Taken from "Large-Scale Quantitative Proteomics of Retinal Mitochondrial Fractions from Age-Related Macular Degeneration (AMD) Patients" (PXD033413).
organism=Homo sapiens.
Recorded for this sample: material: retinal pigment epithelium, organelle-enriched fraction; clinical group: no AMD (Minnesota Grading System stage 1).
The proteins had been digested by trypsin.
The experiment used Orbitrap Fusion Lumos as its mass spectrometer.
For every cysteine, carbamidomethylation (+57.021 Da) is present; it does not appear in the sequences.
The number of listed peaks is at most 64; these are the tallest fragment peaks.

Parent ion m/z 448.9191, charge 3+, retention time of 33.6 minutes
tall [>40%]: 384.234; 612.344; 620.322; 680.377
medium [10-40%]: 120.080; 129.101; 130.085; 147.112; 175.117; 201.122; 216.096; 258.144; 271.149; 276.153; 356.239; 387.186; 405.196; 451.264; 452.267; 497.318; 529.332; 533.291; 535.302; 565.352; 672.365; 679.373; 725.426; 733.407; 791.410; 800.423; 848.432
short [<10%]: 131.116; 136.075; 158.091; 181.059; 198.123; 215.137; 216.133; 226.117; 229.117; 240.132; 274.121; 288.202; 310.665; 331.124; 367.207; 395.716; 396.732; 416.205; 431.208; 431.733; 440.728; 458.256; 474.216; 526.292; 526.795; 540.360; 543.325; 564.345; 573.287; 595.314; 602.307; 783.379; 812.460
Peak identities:
147.112: y1
276.153: y2
405.196: y3
533.291: y4
620.322: y5
310.665: y5²⁺
733.407: y6
367.207: y6²⁺
848.432: y7
271.149: b2
384.234: b3
497.318: b4
612.344: b5
725.426: b6
812.460: b7
535.302: b9²⁺
129.101: y1-H2O
130.085: y1-NH3
258.144: y2-H2O
387.186: y3-H2O
602.307: y5-H2O
416.205: y7-NH3²⁺
595.314: b5-NH3
526.292: b9-H2O²⁺
356.239: a3
198.123: internal SK-H2O
201.122: internal LS
216.133: internal SK
229.117: internal LD
458.256: internal LSKE
474.216: internal SKEE
526.795: b9-H2O²⁺ M+1
Assignment: RNLLDLSKEEK - 99%
Chemical formula: C57H101N17O20; Theoretical neutral mass: 1343.7409 Da; Mass error: -4.0 ppm; Bond coverage: 9 of 10; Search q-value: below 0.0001; From protein: 5,6-dihydroxyindole-2-carboxylic acid oxidase (TYRP1, P17643); Taxon: Homo sapiens; Precursor neutral mass: 1343.735 Da